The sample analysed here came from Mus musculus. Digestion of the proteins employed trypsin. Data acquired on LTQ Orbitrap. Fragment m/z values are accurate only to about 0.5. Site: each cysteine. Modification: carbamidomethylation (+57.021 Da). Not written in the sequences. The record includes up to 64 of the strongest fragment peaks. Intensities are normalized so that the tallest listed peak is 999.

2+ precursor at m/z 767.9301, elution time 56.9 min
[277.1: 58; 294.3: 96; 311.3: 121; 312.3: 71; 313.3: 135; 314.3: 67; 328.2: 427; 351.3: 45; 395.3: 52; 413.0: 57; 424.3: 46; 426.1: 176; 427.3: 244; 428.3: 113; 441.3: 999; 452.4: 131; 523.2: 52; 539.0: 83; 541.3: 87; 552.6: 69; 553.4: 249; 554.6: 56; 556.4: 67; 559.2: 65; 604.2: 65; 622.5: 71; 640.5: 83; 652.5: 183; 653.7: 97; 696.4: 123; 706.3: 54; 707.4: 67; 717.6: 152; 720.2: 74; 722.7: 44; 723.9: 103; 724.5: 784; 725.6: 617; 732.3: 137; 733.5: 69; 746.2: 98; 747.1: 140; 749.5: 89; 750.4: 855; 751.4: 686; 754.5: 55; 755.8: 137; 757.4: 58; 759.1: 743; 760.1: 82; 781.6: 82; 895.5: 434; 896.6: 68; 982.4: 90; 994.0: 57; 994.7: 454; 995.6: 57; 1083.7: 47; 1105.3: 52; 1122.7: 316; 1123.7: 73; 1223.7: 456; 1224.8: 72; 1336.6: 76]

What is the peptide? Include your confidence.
{"TPITQVNEVTGTLR(+6.02)": "99%"}

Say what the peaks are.
y2	294.3
y4	452.4
b5-18	523.2
b5	541.3
y5	553.4
b6-18	622.5
b6	640.5
y6	652.5
y6 13C	653.7
y13^2	717.6
b7	754.5
precursor-18^2	759.1
y7	781.6
y8	895.5
y8 13C	896.6
y9	994.7
y9 13C	995.6
b10	1083.7
y10	1122.7
y11	1223.7